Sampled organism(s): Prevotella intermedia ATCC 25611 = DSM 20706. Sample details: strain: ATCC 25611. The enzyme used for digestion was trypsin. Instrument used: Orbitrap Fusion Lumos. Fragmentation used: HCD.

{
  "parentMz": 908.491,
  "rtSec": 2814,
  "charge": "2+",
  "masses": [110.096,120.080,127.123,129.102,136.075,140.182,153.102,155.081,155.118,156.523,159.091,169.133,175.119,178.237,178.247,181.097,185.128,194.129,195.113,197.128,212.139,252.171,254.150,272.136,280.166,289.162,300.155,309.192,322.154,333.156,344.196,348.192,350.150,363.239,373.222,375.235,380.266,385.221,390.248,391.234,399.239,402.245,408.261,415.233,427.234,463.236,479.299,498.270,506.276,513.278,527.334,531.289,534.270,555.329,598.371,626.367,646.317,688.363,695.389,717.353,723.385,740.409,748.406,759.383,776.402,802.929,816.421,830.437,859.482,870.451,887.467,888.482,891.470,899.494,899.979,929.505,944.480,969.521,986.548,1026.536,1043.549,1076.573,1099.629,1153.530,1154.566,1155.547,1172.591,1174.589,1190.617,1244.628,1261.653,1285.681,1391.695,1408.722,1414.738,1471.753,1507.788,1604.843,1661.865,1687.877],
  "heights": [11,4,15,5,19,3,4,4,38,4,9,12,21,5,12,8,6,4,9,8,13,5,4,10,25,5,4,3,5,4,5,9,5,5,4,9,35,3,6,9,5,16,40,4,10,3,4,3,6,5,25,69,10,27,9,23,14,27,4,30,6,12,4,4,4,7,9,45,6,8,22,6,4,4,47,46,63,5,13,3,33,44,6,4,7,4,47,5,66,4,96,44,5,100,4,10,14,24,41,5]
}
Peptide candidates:
1) [Delta:H(2)C(2)]-KGPVFANFVLADEINR: fairly high
Modifications: an acetaldehyde adduct on the N-terminus | Measured neutral mass: 1814.967 Da
Explained peaks: y1+ 175.119, y2+ 289.162, y3+ 402.245, y4+ 531.289, y5+ 646.317, y6+ 717.353, y7+ 830.437, y8+ 929.505, y9+ 1076.573, y10+ 1190.617, y11+ 1261.653, y12+ 1408.722, y13+ 1507.788, y14+ 1604.843, y14++ 802.929, y15+ 1661.865, b1+ 155.118, b2+ 212.139, b3+ 309.192, b4+ 408.261, b5+ 555.329, b6+ 626.367, b7+ 740.409, b9+ 986.548, b10+ 1099.629, b13+ 1414.738, y2-NH3+ 272.136, y3-NH3+ 385.221, y4-H2O+ 513.278, y11-NH3+ 1244.628, y12-NH3+ 1391.695, b2-H2O+ 194.129, b2-NH3+ 195.113, b4-H2O+ 390.248, b4-NH3+ 391.234, b7-NH3+ 723.385, b8-NH3+ 870.451, b9-NH3+ 969.521, a1+ 127.123, a4+ 380.266, a5+ 527.334, a6+ 598.371, prec-H2O++ 899.494, prec-NH3++ 899.979, internal-GP 155.081, internal-PV-CO 169.133, internal-LA 185.128, internal-PV 197.128, internal-GPV 254.150, internal-LAD 300.155, internal-FAN 333.156, internal-PVF 344.196, internal-PVFA 415.233, F immonium 120.080